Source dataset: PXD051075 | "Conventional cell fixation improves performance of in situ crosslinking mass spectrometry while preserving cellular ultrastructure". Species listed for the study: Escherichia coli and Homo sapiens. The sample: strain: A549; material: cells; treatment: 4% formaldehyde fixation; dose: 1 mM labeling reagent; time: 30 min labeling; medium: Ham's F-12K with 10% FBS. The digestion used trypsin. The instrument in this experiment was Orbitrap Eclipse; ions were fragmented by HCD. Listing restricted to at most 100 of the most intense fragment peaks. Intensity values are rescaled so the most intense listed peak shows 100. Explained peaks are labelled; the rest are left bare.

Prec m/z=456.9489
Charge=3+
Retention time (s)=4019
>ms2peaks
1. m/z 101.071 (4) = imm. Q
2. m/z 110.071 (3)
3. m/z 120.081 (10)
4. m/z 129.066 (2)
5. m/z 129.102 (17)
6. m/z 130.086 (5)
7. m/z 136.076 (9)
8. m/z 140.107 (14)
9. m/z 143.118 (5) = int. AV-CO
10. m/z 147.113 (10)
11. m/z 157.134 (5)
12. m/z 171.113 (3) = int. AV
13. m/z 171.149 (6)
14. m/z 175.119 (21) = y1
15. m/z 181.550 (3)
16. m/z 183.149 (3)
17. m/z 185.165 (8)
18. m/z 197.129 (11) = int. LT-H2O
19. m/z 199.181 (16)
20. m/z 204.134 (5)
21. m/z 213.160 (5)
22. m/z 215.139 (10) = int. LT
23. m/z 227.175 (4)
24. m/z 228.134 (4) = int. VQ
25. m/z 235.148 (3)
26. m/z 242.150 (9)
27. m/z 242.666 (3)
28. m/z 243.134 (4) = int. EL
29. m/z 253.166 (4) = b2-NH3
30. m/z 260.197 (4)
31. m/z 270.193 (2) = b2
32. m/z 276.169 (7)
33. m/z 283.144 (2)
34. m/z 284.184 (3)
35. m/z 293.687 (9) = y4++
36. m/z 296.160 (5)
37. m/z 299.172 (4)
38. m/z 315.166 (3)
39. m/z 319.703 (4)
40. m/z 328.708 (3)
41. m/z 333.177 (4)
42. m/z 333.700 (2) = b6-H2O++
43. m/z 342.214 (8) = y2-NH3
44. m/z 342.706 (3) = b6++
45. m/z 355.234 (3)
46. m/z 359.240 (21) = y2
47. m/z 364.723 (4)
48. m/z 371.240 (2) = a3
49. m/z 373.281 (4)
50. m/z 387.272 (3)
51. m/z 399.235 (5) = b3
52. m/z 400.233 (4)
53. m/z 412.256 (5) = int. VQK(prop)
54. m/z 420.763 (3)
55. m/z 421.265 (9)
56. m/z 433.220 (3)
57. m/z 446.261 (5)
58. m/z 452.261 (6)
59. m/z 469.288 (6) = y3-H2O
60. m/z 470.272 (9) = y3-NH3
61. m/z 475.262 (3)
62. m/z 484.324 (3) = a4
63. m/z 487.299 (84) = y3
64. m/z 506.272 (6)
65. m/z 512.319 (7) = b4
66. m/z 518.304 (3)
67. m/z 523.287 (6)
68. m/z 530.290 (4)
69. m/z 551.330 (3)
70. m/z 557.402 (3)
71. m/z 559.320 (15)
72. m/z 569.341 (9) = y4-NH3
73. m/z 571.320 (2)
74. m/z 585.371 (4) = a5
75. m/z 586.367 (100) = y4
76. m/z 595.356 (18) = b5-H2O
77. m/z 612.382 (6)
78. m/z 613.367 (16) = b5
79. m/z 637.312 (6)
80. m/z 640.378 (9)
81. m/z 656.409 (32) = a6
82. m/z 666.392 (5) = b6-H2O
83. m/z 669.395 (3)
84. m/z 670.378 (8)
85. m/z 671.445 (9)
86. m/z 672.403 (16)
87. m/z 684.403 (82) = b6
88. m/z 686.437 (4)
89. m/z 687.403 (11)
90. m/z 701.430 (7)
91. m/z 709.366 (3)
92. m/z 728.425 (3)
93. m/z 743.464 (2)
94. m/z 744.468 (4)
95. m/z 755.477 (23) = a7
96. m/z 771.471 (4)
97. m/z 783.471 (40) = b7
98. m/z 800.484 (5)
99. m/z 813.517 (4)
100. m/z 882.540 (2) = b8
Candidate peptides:
#1 IRELTAVVQK(prop)R, probability 0.90
Calculated mass: 1367.8249 Da; Explained intensity: 60%; Backbone bonds with an ion: 9 of 10; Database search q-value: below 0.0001; Source protein: Small ribosomal subunit protein uS3 (RPS3, P23396); Residues: 66-76; Protein's organism: Homo sapiens; Measured neutral mass: 1367.825 Da